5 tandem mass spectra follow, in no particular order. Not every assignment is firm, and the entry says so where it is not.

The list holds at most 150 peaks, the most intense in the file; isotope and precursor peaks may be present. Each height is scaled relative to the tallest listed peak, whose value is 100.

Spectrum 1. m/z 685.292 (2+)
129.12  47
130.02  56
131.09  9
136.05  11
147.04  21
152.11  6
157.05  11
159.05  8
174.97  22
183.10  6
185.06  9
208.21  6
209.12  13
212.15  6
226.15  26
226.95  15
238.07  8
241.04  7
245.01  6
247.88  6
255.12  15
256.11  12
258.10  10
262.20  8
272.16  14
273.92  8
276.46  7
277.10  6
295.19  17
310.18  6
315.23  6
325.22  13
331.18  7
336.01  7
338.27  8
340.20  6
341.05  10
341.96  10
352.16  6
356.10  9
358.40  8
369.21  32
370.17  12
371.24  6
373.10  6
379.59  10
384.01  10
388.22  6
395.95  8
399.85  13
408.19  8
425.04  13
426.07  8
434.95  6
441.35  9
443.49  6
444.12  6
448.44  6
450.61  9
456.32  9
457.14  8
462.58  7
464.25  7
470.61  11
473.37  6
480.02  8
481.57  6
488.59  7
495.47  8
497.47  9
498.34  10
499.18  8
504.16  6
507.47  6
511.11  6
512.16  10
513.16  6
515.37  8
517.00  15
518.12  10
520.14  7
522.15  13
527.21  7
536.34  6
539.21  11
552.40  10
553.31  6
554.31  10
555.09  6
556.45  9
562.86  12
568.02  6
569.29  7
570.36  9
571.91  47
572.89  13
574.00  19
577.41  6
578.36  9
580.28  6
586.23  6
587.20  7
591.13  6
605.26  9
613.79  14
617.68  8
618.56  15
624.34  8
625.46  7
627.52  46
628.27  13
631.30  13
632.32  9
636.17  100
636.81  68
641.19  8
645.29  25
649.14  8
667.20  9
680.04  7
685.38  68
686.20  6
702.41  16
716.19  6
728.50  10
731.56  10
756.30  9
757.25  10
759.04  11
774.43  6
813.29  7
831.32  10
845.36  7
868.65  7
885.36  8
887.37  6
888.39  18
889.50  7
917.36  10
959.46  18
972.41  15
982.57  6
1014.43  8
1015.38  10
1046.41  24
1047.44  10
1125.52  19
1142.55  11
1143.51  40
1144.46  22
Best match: KPSAGEAGGWS[Phospho]DK, almost certain
Bonds covered: 6 of 12
Organism: Mus musculus
Order not fixed by the main ion series: K1-P2, S3-G5, G8-S11
Assigned peaks:
y1-H2O	129.12
y1-NH3	130.02
y1	147.04
immonium W	159.05
b2-H2O	208.21
b2-NH3	209.12
b2	226.15
y2	262.20
b3-H2O	295.19
y3-H3PO4	331.18
b5	441.35
b6	570.36
b7-NH3	624.34
y6-H3PO4	631.30
parent-H3PO4++	636.17
b7	641.19
y7-H3PO4	702.41
y8-H3PO4	831.32
y9-H3PO4	888.39
y9-H3PO4 M+1	889.50
y10-H3PO4	959.46
y11-H3PO4	1046.41
y11-H3PO4 M+1	1047.44
b12-H3PO4	1125.52
y12-H3PO4	1143.51

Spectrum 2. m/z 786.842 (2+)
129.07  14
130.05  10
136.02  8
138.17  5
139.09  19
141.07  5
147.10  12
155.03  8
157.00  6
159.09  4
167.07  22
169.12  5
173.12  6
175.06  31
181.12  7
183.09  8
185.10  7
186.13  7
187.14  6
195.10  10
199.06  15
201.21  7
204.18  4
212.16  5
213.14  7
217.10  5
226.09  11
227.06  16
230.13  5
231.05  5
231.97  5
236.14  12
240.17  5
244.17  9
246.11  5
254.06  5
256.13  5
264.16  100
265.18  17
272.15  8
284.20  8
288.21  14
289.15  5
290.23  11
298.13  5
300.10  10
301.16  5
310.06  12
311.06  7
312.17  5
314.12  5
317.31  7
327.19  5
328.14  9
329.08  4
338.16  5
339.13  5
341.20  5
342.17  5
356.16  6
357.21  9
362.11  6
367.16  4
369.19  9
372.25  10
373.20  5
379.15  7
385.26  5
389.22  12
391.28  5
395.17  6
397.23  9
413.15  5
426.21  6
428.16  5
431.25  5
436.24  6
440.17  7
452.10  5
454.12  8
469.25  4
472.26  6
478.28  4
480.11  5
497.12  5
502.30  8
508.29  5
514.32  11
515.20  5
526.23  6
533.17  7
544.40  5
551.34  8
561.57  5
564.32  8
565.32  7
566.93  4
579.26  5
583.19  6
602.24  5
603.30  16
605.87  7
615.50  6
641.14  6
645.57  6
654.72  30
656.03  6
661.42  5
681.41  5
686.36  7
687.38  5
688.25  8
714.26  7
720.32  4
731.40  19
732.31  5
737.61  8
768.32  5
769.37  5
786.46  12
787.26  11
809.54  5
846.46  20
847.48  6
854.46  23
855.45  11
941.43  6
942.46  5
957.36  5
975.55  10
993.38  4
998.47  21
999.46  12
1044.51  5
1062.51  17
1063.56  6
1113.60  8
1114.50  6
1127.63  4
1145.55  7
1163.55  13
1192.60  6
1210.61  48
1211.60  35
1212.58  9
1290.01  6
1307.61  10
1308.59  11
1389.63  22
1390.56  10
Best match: none found

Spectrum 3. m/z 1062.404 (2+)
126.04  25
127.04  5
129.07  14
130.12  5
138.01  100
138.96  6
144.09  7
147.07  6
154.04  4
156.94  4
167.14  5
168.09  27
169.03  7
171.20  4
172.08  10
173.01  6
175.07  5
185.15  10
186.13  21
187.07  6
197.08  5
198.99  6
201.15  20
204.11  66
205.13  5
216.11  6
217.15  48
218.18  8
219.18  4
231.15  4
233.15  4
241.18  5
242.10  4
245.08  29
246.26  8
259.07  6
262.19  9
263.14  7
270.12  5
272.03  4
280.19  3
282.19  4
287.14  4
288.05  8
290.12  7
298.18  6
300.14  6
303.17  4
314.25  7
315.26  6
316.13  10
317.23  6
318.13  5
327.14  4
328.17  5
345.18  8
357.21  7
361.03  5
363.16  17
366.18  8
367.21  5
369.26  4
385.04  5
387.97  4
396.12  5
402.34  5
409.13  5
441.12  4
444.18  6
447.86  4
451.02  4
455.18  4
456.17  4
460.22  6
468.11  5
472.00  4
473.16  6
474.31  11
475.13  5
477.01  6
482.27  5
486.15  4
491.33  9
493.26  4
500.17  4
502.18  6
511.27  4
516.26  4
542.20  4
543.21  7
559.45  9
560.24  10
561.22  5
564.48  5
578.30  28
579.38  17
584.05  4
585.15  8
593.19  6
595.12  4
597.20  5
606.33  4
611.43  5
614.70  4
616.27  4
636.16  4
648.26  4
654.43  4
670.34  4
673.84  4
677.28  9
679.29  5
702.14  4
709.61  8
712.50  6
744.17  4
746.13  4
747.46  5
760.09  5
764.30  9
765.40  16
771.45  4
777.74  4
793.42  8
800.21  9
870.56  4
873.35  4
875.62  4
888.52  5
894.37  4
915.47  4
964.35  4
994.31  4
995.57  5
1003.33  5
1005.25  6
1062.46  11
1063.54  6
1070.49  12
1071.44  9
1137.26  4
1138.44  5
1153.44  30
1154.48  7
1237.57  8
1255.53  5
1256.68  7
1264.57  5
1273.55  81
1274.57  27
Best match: unidentified

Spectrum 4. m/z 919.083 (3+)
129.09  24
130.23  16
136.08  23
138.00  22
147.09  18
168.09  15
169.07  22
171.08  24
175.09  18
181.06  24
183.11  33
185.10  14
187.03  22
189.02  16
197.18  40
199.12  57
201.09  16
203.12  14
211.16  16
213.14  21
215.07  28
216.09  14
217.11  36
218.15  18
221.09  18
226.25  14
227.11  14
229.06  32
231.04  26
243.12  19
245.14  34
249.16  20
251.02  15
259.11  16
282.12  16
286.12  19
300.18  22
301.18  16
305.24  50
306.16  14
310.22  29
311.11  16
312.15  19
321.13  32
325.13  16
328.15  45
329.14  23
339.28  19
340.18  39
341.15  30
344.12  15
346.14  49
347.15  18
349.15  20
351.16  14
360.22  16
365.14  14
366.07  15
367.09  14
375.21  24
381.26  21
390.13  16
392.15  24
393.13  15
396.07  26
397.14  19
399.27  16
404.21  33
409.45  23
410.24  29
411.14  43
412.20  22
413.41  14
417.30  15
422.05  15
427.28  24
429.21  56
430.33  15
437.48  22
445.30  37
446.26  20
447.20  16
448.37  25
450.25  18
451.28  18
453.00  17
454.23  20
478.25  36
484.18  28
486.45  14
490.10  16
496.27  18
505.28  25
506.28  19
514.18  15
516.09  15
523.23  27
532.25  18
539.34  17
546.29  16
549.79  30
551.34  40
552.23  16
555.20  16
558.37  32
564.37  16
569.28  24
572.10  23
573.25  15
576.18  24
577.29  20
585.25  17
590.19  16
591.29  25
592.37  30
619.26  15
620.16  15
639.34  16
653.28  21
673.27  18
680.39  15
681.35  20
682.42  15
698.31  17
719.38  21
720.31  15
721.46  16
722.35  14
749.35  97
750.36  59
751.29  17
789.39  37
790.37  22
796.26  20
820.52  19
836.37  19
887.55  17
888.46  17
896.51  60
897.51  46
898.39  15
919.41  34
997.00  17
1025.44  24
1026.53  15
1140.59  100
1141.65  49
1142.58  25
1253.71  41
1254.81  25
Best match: ESETFSDSS[Phospho]PIEIIDEFPTFVSAK, more likely than not / ESETFSDS[Phospho]SPIEIIDEFPTFVSAK, less likely
Too few site-determining ions to place the modification firmly.
Organism: Mus musculus
Assigned peaks, taking the likeliest candidate:
y1-H2O	129.09
y1	147.09
b2-H2O	199.12
b2	217.11
y2	218.15
y3	305.24
b3-H2O	328.15
b3	346.14
y4	404.21
b4-H2O	429.21
b4-H2O M+1	430.33
y5	551.34
y5 M+1	552.23
b6	681.35
y7	749.35
y7 M+1	750.36
b7	796.26
y8	896.51
y10	1140.59
y10 M+1	1141.65
y11	1253.71
y11 M+1	1254.81

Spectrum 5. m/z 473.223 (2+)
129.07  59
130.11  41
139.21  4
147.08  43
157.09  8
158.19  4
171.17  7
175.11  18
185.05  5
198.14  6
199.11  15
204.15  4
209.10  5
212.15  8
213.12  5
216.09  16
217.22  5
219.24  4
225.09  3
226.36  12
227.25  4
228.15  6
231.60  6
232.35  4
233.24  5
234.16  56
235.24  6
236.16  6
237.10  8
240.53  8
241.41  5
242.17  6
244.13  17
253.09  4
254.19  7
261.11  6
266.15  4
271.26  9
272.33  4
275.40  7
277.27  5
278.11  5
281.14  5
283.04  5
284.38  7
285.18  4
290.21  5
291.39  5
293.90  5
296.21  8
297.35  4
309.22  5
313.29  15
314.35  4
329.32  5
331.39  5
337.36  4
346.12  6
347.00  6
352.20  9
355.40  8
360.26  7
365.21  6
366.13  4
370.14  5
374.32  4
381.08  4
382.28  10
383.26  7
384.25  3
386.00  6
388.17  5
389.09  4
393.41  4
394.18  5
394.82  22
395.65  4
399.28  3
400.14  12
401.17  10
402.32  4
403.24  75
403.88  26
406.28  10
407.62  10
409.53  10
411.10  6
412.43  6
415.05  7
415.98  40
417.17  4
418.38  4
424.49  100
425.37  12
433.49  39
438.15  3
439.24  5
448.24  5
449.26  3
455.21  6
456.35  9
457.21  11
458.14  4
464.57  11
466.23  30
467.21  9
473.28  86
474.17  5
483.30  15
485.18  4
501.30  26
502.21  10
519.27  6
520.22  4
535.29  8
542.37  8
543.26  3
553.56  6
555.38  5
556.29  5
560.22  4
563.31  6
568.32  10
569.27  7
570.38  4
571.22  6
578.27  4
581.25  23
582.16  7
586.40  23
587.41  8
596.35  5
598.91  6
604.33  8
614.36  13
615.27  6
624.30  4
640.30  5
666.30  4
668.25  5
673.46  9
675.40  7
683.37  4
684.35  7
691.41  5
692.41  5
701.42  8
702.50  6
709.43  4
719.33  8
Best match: RSS[Phospho]STISK, about even / RSSS[Phospho]TISK, less likely / RS[Phospho]SSTISK, less likely
Too few site-determining ions to place the modification firmly.
Organism: Mus musculus
Assigned peaks, taking the likeliest candidate:
a1	129.07
y1	147.08
a2 or y2-H2O	216.09
y2	234.16
b2	244.13
b3-H3PO4	313.29
b4-H3PO4 or b7++	400.14
b3	411.10
parent-H3PO4++	424.49
b5-H3PO4	501.30
b5-H3PO4 M+1	502.21
y5	535.29
b5-H2O	581.25
y6-H3PO4	604.33
b6-H3PO4	614.36
b6-H3PO4 M+1	615.27
y7-H3PO4	691.41
b7-H3PO4	701.42

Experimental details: The origin of the sample is Mus musculus. The experiment used Orbitrap Fusion Lumos as its mass spectrometer. Fragment tolerance: 0.5 m/z.